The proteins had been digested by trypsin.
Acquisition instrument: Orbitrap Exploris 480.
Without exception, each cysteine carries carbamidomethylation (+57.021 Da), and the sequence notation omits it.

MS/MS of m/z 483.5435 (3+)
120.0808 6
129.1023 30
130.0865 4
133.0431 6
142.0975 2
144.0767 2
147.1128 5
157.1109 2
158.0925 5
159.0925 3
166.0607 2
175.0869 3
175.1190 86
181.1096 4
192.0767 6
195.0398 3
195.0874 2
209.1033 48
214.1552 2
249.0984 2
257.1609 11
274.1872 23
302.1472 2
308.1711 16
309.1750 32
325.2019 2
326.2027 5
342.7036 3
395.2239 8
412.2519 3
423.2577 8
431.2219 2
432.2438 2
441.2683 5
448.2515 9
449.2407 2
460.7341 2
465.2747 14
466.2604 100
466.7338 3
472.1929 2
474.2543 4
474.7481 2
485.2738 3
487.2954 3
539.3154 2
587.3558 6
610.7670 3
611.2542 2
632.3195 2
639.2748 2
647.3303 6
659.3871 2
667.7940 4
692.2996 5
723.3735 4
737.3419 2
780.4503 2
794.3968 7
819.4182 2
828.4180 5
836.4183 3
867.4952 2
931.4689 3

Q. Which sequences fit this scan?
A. {"NGGCEHFCNVVR": "99%"}

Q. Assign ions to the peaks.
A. 120.0808 = Imm-F | 133.0431 = Imm-C(cam) | 144.0767 = a(2) | 158.0925 = y(1)-NH3 | 175.1190 = y(1) | 257.1609 = y(2)-NH3 | 274.1872 = y(2) | 487.2954 = y(4) | 610.7670 = y(9) 2+ | 639.2748 = y(10) 2+ | 647.3303 = y(5) | 667.7940 = y(11) 2+ | 794.3968 = y(6) | 931.4689 = y(7)

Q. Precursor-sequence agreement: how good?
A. Calculated m/z: 483.5434; error: +0.1 ppm.

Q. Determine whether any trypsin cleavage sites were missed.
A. Zero missed sites.

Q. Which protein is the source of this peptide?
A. coagulation factor Xa (A0A8C4HAE4), residues 131 to 142; the same sequence is also encoded elsewhere (other genes: 1).

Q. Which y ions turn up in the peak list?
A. y1, y2, y4, y5, y6, y7, y9, y10 and y11.